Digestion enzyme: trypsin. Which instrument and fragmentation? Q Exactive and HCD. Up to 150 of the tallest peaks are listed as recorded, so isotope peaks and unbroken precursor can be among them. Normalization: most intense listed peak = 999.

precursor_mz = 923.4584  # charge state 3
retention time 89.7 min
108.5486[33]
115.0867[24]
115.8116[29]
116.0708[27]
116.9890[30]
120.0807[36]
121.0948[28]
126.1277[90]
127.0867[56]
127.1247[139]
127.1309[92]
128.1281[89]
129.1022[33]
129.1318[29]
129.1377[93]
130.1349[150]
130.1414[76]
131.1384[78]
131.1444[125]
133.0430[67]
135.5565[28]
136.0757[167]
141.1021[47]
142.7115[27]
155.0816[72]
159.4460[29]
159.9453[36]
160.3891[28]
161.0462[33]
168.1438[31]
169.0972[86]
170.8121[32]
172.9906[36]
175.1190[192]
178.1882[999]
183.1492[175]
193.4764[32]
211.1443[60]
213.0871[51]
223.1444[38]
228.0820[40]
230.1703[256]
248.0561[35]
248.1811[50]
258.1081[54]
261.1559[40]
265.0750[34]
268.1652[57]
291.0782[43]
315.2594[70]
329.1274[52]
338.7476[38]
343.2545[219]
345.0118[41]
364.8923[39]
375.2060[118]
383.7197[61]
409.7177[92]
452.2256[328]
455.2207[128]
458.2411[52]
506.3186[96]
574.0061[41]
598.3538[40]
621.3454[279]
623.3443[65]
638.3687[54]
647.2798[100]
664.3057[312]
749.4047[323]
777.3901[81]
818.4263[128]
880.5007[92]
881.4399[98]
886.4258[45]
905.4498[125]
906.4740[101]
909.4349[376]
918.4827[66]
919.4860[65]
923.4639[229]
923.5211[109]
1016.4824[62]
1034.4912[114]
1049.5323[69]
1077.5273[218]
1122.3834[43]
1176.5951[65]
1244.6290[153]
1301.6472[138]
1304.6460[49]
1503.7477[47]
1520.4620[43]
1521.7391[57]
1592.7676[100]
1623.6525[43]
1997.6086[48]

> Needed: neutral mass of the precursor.
The expression (m/z − 1.00728) × 3 evaluates to 2767.353 Da.

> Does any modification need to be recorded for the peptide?
Yes, it bears a TMT 6/10/11-plex tag on the N-terminus and carbamidomethylation on C5.

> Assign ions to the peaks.
175.12 y1+ +R, 452.23 y3+ +YN, 664.31 y5+ +PD, 777.39 y6+ +L, 905.45 y7+ +Q, 1034.49 y8+ +E, 1244.63 y10+ +PI, 1301.65 y11+ +G, 1521.74 y13+ +GY, 1592.77 y14+ +A, 343.25 b1+ +[TMT6plex]-I, 506.32 b2+ +Y, 621.35 b3+ +D, 749.40 b4+ +Q, 909.43 b5+ +C[Carbamidomethyl], 1077.53 b7+ +PA, 1176.60 b8+ +V, 1304.65 b10+ +AG, 647.28 y5-NH3+, 1016.48 y8-H2O+, 315.26 a1+, 881.44 a5+, 1049.53 a7+, 923.46 parent+++, 127.09 int. GP-CO, 141.10 int. PA-CO, 155.08 int. GP, 169.10 int. PA, 183.15 int. PI-CO, 211.14 int. PI, 213.09 int. PD, 258.11 int. EQ, 268.17 int. PAV, 329.13 int. C[Carbamidomethyl]PA, 133.04 immonium C(cam), 136.08 immonium Y, 230.17 whole tag, 126.13 tag reporter, 127.12 tag reporter, 127.13 tag reporter, 128.13 tag reporter, 129.13 tag reporter, 129.14 tag reporter, 130.13 tag reporter, 130.14 tag reporter, 131.14 tag reporter, 131.14 tag reporter

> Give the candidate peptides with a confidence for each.
[TMT6plex]-IYDQC[Carbamidomethyl]PAVAGYGPIEQLPDYNR
Match confidence: 99%